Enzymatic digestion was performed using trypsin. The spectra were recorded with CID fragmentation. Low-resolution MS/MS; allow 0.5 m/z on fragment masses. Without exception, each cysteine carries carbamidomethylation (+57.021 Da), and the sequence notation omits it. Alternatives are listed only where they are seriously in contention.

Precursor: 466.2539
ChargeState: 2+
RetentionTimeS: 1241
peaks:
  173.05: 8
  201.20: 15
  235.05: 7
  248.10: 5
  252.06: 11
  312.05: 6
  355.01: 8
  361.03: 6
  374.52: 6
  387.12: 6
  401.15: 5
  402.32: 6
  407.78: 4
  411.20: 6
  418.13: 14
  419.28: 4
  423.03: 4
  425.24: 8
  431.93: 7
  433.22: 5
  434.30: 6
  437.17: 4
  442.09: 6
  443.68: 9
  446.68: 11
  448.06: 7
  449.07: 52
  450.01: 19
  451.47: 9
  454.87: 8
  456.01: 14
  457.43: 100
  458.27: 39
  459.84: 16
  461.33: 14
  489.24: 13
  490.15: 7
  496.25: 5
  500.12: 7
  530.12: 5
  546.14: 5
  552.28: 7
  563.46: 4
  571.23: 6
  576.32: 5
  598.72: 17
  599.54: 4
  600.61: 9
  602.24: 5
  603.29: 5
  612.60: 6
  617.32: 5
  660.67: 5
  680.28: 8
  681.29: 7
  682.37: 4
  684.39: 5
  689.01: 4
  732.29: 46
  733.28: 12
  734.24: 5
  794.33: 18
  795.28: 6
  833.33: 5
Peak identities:
235.05: b2-NH3
248.10: y2
252.06: b2
361.03: y3
457.43: parent-H2O²⁺
500.12: b4
571.23: b5
680.28: y6
684.39: b6
794.33: y7
795.28: y7 13C
Assignment: HNTFAITK
Confidence in the match: 95%
Next best: none close
PTMs: none | Theoretical neutral mass: 930.4923 Da | Explained intensity: 26% | Backbone bonds with an ion: 5 of 7 | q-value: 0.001 | Measured neutral mass: 930.493 Da